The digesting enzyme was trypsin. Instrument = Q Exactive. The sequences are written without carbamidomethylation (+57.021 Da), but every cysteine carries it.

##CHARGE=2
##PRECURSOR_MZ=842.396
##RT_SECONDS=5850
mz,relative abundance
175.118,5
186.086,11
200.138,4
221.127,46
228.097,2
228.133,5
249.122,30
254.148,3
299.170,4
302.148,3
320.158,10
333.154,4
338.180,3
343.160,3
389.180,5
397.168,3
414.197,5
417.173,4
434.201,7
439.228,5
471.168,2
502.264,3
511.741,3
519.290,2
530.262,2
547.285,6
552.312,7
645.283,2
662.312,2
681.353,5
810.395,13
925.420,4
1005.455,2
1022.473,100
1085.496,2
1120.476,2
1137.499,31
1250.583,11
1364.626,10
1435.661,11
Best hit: TFANLDPDEELTYR
Assignment confidence: 99%
Chemical formula: C74H110N18O27; Share of listed intensity explained: 95%; Observed mass: 1682.777 Da; Residues the ladder does not order: T1-F2
Peak labels:
mz,ion
175.118,y1
338.180,y2
439.228,y3
552.312,y4
681.353,y5
810.395,y6
925.420,y7
1022.473,y8
511.741,y8++
1137.499,y9
1250.583,y10
1364.626,y11
1435.661,y12
249.122,b2
320.158,b3
434.201,b4
547.285,b5
662.312,b6
1005.455,y8-NH3
1120.476,y9-NH3
302.148,b3-H2O
417.173,b4-NH3
530.262,b5-NH3
645.283,b6-NH3
221.127,a2
519.290,a5
186.086,int(AN)
200.138,int(NL-CO)
228.133,int(NL)
299.170,int(ANL)
333.154,int(FAN)
343.160,int(NLD)
414.197,int(ANLD)
471.168,int(PDEE)